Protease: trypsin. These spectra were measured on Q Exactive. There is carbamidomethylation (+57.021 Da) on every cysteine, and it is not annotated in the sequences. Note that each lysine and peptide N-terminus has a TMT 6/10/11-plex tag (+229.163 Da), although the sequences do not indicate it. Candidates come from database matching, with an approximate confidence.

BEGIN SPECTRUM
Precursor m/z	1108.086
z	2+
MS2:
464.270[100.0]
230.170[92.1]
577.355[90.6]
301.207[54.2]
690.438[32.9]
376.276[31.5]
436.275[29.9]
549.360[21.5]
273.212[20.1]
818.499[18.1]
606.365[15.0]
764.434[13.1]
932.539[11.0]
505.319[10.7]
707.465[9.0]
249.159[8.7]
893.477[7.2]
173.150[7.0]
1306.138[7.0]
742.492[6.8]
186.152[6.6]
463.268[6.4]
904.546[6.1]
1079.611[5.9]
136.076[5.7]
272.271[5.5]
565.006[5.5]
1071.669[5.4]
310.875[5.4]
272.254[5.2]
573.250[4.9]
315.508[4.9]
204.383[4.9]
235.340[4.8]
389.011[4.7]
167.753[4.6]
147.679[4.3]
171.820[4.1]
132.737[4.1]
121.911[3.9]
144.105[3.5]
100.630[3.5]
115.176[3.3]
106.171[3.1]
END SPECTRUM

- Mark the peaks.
  Y immonium 136.076
tag ion 230.170
a1 273.212
b1 301.207
y1 376.276
a2 436.275
b2 464.270
y2 505.319
a3 549.360
b3 577.355
y3 606.365
b4 690.438
y5 764.434
b5 818.499
y6 893.477
a6 904.546
b6 932.539
b7 1079.611

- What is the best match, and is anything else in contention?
  AYLLQNFNEEGTTEK, 0.99

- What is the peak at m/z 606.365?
  The signal at m/z 606.365 is annotated y3: the last 3 residues (TEK), charge 1+.